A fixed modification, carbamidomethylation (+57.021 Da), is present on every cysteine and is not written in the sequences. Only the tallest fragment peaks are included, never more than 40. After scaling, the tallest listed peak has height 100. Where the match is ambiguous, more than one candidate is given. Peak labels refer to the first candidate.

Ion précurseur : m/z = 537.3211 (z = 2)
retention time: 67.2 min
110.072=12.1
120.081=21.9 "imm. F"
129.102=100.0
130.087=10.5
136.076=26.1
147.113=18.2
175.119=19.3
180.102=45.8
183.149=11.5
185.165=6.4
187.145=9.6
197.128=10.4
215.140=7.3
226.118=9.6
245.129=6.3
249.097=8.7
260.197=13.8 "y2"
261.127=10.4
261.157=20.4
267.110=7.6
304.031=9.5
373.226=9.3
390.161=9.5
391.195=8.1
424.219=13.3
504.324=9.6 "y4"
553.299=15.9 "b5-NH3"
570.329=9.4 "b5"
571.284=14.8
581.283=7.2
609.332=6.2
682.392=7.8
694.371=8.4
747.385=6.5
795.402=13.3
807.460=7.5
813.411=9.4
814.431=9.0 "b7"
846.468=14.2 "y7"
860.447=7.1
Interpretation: KVVENPFKI (strong, 90%)
Mods: none; Chemical formula: C51H84N12O13; Precursor error: -0.4 ppm; Explained intensity: 16%; Cleavages seen: 3 of 8; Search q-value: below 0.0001; Protein match: Small ribosomal subunit protein bS18 (rpsR, A0AAI8ML97); Organism: Helicobacter cinaedi; Observed mass: 1072.628 Da; Order taken from the database: K1-V2, V3-N5, P6-F7, K8-I9

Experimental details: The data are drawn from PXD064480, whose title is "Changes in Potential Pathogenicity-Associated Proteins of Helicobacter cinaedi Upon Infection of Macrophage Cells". The sample under study is from Helicobacter cinaedi CCUG 18818 = ATCC BAA-847. Sample conditions: strain: ATCC BAA-847. The digest was prepared with trypsin. The mass spectrometer was Q Exactive HF.